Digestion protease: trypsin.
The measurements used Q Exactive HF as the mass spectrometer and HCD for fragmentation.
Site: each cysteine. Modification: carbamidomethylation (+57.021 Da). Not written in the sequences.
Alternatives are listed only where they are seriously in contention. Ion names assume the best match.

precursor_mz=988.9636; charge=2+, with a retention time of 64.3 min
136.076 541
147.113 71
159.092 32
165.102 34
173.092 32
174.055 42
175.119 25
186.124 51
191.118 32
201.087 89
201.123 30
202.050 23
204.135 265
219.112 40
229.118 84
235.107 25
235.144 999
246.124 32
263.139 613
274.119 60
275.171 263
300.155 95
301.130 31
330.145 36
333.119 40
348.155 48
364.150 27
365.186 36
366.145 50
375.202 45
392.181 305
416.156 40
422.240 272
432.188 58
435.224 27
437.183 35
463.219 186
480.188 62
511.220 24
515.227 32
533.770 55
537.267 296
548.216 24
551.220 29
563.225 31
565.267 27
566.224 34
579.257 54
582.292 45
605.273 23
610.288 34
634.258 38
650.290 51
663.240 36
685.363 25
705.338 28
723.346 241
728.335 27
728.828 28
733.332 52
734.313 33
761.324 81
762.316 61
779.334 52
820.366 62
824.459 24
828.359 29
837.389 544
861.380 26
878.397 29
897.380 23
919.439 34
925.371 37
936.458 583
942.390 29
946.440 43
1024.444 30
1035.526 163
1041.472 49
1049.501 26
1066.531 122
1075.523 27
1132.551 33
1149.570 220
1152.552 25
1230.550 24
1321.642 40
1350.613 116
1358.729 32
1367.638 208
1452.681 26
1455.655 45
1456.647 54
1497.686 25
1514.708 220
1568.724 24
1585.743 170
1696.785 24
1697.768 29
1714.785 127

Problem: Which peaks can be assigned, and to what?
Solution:
y1+ +K 147.113
y2+ +G 204.135
y3+ +A 275.171
y4+ +F 422.240
y5+ +D 537.267
y6+ +W 723.346
y7+ +N 837.389
y8+ +V 936.458
y9+ +V 1035.526
y10+ +N 1149.570
y11+ +W[+31.9898] 1367.638
y12+ +F 1514.708
y13+ +A 1585.743
y14+ +E 1714.785
b2+ +YV 263.139
b3+ +E 392.181
b4+ +A 463.219
b5+ +F 610.288
b6+ +W[+31.9898] 828.359
b8+ +NV 1041.472
y2-H2O+ 186.124
y6-H2O+ 705.338
y7-NH3+ 820.366
y8-NH3+ 919.439
y10-NH3+ 1132.551
y11-NH3+ 1350.613
y12-NH3+ 1497.686
y13-NH3+ 1568.724
y14-H2O+ 1696.785
y14-NH3+ 1697.768
b7-NH3+ 925.371
b8-NH3+ 1024.444
a2+ 235.144
a4+ 435.224
a5+ 582.292
internal EA-CO 173.092
internal AF-CO 191.118
internal EA 201.087
internal VE-CO 201.123
internal AF 219.112
internal VE 229.118
internal VEA 300.155
internal NW 301.130
internal EAF-H2O 330.145
internal W[+31.9898]N 333.119
internal EAF 348.155
internal FW[+31.9898] 366.145
internal NWD 416.156
internal W[+31.9898]NV 432.188
internal AFW[+31.9898] 437.183
internal FW[+31.9898]N 480.188
internal VNWD 515.227
internal NWDF 563.225
internal EAFW[+31.9898] 566.224
internal FW[+31.9898]NV 579.257
imm. Y 136.076
imm. W 159.092

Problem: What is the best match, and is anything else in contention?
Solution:
1. YVEAFW[+31.9898]NVVNWDFAGK | 90%